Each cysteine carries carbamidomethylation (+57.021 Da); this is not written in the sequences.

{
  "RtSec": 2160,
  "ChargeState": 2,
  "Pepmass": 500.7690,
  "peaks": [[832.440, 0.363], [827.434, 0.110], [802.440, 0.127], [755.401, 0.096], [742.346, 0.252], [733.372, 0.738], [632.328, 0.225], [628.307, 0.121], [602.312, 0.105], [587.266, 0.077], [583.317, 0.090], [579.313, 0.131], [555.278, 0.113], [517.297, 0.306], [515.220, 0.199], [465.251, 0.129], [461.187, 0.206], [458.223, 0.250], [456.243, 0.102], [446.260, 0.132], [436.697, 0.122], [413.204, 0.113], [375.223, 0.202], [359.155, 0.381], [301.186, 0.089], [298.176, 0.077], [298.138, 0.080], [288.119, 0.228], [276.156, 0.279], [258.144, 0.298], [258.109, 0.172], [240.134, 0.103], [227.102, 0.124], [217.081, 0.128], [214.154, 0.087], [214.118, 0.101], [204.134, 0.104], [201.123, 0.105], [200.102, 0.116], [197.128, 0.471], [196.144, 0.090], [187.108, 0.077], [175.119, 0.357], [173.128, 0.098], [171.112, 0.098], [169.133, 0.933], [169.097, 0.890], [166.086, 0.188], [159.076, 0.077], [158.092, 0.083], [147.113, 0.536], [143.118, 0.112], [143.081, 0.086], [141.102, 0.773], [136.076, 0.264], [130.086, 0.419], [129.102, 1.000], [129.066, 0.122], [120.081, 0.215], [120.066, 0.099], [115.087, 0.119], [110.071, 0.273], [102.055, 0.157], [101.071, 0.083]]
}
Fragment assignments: 102.055 [Imm-E], 129.102 [y(1)-H2O], 130.086 [y(1)-NH3], 141.102 [a(2)], 147.113 [y(1)], 169.097 [b(2)], 258.109 [internal DAA], 258.144 [y(2)-H2O], 276.156 [y(2)], 288.119 [internal TDA], 298.176 [internal PVT], 359.155 [internal TDAA], 375.223 [y(3)], 413.204 [internal PVTD], 446.260 [y(4)], 456.243 [y(9)-H2O(2+)], 465.251 [y(9)(2+)], 517.297 [y(5)], 555.278 [b(6)], 632.328 [y(6)], 733.372 [y(7)], 832.440 [y(8)]
Best candidate: APVTDAAVEK [99%]
Chemical formula: C43H73N11O16
Monoisotopic mass: 999.5237 Da
Error: -0.2 ppm
Intensity explained: 53%
Cleavages seen: 9 of 9
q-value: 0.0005
Residues whose order the peaks leave open: none

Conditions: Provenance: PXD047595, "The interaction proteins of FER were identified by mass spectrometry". Sample from Arabidopsis thaliana. The proteins had been digested by trypsin. Acquisition details: instrument Q Exactive Plus, fragmentation HCD.